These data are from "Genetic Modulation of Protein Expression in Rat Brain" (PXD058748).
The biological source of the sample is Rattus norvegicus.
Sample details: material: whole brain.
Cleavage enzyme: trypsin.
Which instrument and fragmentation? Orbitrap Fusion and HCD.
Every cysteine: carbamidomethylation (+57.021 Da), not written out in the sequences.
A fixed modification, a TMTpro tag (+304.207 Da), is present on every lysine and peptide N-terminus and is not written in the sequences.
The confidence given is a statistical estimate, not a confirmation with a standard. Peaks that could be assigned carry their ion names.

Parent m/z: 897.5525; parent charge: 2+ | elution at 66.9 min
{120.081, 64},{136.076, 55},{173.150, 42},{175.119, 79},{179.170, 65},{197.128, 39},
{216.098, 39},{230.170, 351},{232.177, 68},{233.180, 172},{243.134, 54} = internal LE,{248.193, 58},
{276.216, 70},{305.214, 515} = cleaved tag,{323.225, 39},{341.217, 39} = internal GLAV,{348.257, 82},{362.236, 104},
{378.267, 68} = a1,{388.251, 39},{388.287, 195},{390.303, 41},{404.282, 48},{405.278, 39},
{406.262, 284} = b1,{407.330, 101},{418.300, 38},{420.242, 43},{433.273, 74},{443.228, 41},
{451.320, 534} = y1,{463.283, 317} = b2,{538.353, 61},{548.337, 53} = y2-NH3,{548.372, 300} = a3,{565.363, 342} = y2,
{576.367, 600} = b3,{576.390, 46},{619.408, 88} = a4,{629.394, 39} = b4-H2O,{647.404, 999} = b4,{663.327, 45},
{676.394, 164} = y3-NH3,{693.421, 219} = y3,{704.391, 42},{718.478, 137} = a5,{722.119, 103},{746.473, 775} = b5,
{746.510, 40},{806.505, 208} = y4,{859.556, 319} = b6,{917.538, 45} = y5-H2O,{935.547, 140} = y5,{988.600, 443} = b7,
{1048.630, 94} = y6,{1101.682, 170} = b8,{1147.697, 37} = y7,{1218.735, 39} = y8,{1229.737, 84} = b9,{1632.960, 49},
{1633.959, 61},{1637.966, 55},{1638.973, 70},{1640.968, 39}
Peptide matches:
- TGLAVLELQNK (confidence 99%)
PTMs: only the fixed ones
Precursor error: -0.2 ppm
Bond coverage: 10 of 10
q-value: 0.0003
Species: Rattus norvegicus
Measured neutral mass: 1793.090 Da
Order taken from the database: none